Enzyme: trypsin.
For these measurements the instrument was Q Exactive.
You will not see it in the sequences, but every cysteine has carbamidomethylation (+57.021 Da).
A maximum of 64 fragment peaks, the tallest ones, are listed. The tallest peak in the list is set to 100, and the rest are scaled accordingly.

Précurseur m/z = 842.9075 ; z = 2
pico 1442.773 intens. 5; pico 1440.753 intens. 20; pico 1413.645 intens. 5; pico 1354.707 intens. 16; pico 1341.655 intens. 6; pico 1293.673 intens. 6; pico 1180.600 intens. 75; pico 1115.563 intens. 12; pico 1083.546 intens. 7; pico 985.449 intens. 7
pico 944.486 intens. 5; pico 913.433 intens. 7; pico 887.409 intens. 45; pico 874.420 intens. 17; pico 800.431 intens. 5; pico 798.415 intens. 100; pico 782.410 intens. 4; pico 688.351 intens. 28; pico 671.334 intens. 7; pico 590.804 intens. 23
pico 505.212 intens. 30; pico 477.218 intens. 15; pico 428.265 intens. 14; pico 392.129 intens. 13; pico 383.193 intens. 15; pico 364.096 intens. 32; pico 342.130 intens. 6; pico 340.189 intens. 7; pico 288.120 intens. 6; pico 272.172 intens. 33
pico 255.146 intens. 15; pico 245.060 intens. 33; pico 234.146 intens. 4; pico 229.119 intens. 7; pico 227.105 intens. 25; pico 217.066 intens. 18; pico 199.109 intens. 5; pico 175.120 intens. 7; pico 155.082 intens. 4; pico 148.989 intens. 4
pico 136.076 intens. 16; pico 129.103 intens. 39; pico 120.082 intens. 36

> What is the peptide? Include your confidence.
M(ox)D(-h2o)FIPGIDGPSEGVPR, 0.90

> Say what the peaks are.
175.120 (y1 +R); 272.172 (y2 +P); 428.265 (y4 +GV); 798.415 (y8); 913.433 (y9 +D); 1083.546 (y11 +GI); 1180.600 (y12 +P); 590.804 (y12^2+); 1293.673 (y13 +I); 1440.753 (y14 +F); 245.060 (b2 +M(ox)D(-h2o)); 392.129 (b3 +F); 505.212 (b4 +I); 887.409 (b8); 1413.645 (b14); 255.146 (y2-NH3); 217.066 (a2); 477.218 (a4); 155.082 (int PG); 229.119 (int ID); 383.193 (int PGID); 120.082 (imm. F)

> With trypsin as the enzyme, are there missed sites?
No, none.

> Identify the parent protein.
UDP-D-apiose/UDP-D-xylose synthase 1 (AXS1, Q9ZUY6), residues 220 to 235 (shared; other genes: 3).

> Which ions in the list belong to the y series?
y1, y2, y4, y8, y9, y11, y12, y13 and y14.

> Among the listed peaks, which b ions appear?
b2, b3, b4, b8 and b14.